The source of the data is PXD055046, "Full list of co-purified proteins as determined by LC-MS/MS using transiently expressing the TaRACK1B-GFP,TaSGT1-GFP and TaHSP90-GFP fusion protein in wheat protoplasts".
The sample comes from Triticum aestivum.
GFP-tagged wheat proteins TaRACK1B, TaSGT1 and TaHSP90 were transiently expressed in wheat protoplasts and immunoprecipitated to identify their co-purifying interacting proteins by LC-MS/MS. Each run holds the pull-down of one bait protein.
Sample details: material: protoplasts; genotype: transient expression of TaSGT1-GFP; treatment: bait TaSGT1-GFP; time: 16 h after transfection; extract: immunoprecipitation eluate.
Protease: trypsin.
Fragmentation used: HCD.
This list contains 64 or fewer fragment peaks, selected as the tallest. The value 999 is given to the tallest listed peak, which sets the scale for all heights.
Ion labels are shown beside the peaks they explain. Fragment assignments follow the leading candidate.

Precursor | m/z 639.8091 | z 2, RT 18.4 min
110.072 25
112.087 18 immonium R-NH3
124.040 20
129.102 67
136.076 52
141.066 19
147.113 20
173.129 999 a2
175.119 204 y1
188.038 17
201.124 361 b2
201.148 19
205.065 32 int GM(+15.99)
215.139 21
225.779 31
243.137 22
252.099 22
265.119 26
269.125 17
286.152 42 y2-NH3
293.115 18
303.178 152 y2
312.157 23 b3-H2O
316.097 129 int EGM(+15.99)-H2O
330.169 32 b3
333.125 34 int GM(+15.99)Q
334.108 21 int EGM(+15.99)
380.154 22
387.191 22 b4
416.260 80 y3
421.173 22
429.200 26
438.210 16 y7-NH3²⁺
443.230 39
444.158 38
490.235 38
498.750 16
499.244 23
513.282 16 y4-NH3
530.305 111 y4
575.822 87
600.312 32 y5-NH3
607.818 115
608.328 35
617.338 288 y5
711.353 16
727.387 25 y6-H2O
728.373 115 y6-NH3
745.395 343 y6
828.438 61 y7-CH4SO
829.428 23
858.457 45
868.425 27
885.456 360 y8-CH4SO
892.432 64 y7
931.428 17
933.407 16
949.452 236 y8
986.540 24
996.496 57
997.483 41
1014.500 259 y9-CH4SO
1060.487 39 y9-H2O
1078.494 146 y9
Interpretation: SLEGM(+15.99)QSNIQR
How sure: 99%
Formula: C50H87N17O20S
Precursor mass error: +0.2 ppm
Bond coverage: 9 of 10
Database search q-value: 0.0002
Observed mass: 1277.604 Da
Order taken from the database: S1-L2